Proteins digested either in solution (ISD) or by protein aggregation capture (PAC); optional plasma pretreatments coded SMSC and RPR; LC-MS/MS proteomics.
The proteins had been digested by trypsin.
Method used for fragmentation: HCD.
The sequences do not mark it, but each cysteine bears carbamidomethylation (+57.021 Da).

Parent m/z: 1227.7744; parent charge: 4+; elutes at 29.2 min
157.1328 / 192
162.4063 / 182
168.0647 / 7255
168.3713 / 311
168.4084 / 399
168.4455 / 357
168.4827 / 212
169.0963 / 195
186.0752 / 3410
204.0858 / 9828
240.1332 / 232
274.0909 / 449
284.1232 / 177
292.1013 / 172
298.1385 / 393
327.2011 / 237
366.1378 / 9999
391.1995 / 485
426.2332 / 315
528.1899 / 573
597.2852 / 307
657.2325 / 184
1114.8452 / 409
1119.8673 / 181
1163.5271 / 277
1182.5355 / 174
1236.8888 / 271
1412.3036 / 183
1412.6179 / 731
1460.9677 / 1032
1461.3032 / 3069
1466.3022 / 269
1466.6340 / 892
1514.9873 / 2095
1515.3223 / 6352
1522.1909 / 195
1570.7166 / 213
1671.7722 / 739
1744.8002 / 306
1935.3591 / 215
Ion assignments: no assignments
Top candidate: unassigned